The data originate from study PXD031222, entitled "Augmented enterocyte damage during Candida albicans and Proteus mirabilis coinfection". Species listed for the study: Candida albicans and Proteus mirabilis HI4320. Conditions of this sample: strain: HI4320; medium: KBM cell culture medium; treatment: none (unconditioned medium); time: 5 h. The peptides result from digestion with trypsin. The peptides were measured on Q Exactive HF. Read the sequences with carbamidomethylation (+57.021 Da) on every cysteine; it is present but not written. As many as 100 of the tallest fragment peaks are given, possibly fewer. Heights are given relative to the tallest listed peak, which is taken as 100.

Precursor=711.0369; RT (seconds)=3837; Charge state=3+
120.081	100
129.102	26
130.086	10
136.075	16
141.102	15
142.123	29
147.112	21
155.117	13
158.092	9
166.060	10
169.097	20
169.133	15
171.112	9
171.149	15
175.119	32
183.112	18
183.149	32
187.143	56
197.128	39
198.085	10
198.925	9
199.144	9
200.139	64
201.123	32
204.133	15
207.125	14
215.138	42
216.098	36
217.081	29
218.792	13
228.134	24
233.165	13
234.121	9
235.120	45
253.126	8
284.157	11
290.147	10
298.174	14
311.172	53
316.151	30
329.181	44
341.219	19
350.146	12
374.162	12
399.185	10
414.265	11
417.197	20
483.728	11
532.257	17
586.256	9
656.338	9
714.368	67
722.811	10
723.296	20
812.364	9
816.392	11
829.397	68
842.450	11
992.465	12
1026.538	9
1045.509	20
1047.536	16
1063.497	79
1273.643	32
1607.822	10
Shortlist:
* ITNITDVTPIPHN(+0.98)GCRPPK	0.99
Calculated monoisotopic mass: 2130.0892 Da
Matched intensity: 47%
Bonds covered: 9 of 18
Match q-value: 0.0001
Protein: Small ribosomal subunit protein uS11 (rpsK, B4F1K7)
Residues: 107-125
Order taken from the database: I1-T2, I4-T8, P9-I10, G14-R16
Ions assigned: 147.112 y1, 341.219 y3, 171.112 y3^2+, 714.368 y6, 829.397 y7, 483.728 y8^2+, 1063.497 y9, 532.257 y9^2+, 1273.643 y11, 215.138 b2, 329.181 b3, 129.102 y1-H2O, 130.086 y1-NH3, 812.364 y7-NH3, 197.128 b2-H2O, 311.172 b3-H2O, 187.143 a2, 298.174 int(VTP), 316.151 int(TDV), 350.146 int(PHN(+0.98)), 374.162 int(GCR), 417.197 int(TDVT), 723.296 int(PHN(+0.98)GCR)